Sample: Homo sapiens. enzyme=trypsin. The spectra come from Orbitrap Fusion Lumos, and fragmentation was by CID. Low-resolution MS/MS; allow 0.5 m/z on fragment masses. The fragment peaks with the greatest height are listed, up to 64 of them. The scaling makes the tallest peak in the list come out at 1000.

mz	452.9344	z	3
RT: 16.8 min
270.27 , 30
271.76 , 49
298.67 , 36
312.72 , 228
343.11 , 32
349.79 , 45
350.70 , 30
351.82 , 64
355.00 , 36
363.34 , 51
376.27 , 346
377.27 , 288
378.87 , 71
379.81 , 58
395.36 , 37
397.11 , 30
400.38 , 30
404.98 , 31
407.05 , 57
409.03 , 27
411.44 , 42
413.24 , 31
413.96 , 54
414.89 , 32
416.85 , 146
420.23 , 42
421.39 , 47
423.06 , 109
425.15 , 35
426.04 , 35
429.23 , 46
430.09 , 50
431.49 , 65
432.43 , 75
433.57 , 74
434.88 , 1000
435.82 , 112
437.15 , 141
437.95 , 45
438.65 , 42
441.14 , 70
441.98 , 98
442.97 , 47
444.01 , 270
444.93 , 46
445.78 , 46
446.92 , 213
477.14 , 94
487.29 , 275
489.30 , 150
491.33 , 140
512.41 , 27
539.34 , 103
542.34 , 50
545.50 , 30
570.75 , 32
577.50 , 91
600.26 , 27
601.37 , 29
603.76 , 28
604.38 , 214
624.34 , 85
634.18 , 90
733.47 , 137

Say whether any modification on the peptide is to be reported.
Yes, specifically a TMT 6/10/11-plex tag on the N-terminus and a TMT 6/10/11-plex tag on K8.

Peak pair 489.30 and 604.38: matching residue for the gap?
The spacing of 115.08 matches aspartate (D), whose residue mass is 115.03.

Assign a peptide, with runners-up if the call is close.
[+229.1629]-SVAHEDIK[+229.1629], good

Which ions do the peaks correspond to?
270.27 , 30 [none]
271.76 , 49 [none]
298.67 , 36 [none]
312.72 , 228 [b(4)++]
343.11 , 32 [none]
349.79 , 45 [none]
350.70 , 30 [none]
351.82 , 64 [none]
355.00 , 36 [none]
363.34 , 51 [none]
376.27 , 346 [y(1)]
377.27 , 288 [none]
378.87 , 71 [none]
379.81 , 58 [none]
395.36 , 37 [none]
397.11 , 30 [none]
400.38 , 30 [none]
404.98 , 31 [none]
407.05 , 57 [none]
409.03 , 27 [none]
411.44 , 42 [none]
413.24 , 31 [none]
413.96 , 54 [none]
414.89 , 32 [none]
416.85 , 146 [none]
420.23 , 42 [none]
421.39 , 47 [none]
423.06 , 109 [none]
425.15 , 35 [none]
426.04 , 35 [none]
429.23 , 46 [none]
430.09 , 50 [none]
431.49 , 65 [none]
432.43 , 75 [none]
433.57 , 74 [none]
434.88 , 1000 [b(6)++]
435.82 , 112 [none]
437.15 , 141 [none]
437.95 , 45 [none]
438.65 , 42 [none]
441.14 , 70 [none]
441.98 , 98 [none]
442.97 , 47 [none]
444.01 , 270 [none]
444.93 , 46 [none]
445.78 , 46 [none]
446.92 , 213 [parent-H2O+++]
477.14 , 94 [none]
487.29 , 275 [b(3)]
489.30 , 150 [y(2)]
491.33 , 140 [b(7)++]
512.41 , 27 [none]
539.34 , 103 [none]
542.34 , 50 [none]
545.50 , 30 [none]
570.75 , 32 [none]
577.50 , 91 [none]
600.26 , 27 [none]
601.37 , 29 [none]
603.76 , 28 [none]
604.38 , 214 [y(3)]
624.34 , 85 [b(4)]
634.18 , 90 [none]
733.47 , 137 [y(4)]

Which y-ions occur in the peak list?
y1, y2, y3 and y4.

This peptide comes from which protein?
Tyrosine-protein phosphatase non-receptor type 23 (PTPN23, Q9H3S7), residues 104 to 111.

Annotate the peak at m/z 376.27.
The signal at m/z 376.27 corresponds to y(1), namely the last residue (K), charge 1+.

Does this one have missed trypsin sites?
There are none.